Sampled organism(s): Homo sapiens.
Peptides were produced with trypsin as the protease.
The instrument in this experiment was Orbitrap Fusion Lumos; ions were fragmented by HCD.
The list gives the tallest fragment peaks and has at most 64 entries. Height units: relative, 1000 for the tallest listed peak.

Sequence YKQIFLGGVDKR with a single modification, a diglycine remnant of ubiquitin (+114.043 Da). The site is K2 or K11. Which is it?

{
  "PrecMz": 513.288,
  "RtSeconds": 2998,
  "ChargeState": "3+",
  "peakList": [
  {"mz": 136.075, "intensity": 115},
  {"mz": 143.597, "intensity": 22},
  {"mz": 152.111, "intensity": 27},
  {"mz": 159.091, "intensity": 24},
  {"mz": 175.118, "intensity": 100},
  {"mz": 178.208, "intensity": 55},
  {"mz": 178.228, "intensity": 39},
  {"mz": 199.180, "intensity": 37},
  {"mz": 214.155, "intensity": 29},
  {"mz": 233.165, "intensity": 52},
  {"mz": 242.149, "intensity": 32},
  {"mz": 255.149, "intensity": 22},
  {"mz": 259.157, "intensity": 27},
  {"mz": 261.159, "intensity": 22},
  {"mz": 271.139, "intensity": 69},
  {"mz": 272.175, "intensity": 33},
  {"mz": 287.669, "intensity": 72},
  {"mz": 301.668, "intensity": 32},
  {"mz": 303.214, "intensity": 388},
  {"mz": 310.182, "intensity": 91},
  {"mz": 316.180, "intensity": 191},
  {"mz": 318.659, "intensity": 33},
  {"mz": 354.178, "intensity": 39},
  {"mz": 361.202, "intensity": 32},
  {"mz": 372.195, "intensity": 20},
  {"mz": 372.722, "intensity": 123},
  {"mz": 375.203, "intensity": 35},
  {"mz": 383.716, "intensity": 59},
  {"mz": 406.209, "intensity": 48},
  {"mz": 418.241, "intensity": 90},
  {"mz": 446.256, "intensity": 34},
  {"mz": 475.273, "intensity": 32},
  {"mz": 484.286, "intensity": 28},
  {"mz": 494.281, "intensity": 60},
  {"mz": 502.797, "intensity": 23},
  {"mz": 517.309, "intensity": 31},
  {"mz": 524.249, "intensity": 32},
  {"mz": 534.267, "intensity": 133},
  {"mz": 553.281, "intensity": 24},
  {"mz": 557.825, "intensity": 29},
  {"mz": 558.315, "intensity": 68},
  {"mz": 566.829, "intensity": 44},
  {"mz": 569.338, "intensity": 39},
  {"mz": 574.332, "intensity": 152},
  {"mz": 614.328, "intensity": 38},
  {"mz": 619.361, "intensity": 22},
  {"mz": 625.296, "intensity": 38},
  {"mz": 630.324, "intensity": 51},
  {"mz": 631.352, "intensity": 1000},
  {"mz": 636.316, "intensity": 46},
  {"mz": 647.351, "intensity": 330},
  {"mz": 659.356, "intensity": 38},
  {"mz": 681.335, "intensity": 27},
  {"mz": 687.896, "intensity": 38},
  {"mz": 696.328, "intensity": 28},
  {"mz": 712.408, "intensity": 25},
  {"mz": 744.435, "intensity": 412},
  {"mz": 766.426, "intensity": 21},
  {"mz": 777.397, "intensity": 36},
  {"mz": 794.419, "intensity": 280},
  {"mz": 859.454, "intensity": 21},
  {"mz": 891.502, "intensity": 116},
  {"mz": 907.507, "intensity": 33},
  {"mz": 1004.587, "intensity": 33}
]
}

The ion evidence from y2 at 303.214, b4 at 647.351 and y7 at 744.435 matches a modified K2 and not a modification on K11. YK(gg)QIFLGGVDKR, modified at K2.

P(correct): 0.99
Labelled peaks: 175.12 (y1), 303.21 (y2), 152.11 (y2 2+), 418.24 (y3), 517.31 (y4), 259.16 (y4 2+), 574.33 (y5), 287.67 (y5 2+), 631.35 (y6), 316.18 (y6 2+), 744.44 (y7), 372.72 (y7 2+), 891.50 (y8), 446.26 (y8 2+), 1004.59 (y9), 502.80 (y9 2+), 566.83 (y10 2+), 687.90 (y11 2+), 406.21 (b2), 534.27 (b3), 647.35 (b4), 794.42 (b5), 907.51 (b6), 143.60 (y2-NH3 2+), 614.33 (y6-NH3), 494.28 (y9-NH3 2+), 557.83 (y10-H2O 2+), 558.32 (y10-NH3 2+), 630.32 (b4-NH3), 777.40 (b5-NH3), 766.43 (a5), 214.16 (int. QI-CO), 233.17 (int. IF-CO), 242.15 (int. QI), 261.16 (int. IF), 375.20 (int. FLGG), 484.29 (int. K(gg)QI), 136.08 (imm Y)